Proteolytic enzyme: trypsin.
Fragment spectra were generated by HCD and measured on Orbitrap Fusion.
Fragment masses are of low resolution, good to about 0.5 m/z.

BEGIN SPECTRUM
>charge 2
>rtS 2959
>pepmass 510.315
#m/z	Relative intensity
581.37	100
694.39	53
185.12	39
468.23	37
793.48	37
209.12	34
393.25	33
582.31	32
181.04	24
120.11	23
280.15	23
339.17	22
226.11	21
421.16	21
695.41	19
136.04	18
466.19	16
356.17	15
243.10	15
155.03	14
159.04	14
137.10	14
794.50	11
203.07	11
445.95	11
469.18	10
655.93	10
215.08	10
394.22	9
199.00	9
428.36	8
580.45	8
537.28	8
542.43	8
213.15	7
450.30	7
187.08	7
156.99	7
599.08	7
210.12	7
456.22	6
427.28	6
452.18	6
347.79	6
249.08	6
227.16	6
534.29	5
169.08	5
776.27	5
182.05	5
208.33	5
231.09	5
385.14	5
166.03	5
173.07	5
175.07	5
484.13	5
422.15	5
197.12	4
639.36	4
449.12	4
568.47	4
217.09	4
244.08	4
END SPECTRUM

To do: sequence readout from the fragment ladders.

The precursor sits at m/z 510.315 with charge 2+, so the neutral mass is 1018.615 Da.

y series, C-terminal residue first, counted from water plus a proton (19.018):
y? 155.03: +136.01 = a gap (residues unknown)
y? 226.11: +71.08 = A
y? 339.17: +113.06 = L/I
y? 468.23: +129.06 = E
y? 581.37: +113.14 = L/I
y? 694.39: +113.02 = L/I
y? 793.48: +99.09 = V
Going from the last y ion to the whole peptide (MH+): 226.14 = maybe E + P, or L/I + L/I; order not shown

Putting the steps together: <gap 226.14>VLLELA<gap 136.01>. This is not a full sequence. L = Leu or Ile.

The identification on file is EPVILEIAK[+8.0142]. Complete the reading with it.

226.14 Da is EP, whose residues add up to 226.095.
136.01 Da is K[+8.0142], whose residues add up to 136.109.
Total: 1018.615 Da calculated, 1018.615 Da from the precursor.

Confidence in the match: 0.99
Fragment assignments:
581.37,y5
694.39,y6
468.23,y4
793.48,y7
209.12,b2-H2O or y2-NH3
582.31,y5 isotope
339.17,y3
226.11,y2
421.16,b4-H2O
695.41,y6 isotope
155.03,y1
445.95,y8++
469.18,y4 isotope
199.00,a2
450.30,y4-H2O
347.79,y6++
534.29,b5-H2O
422.15,b4-H2O isotope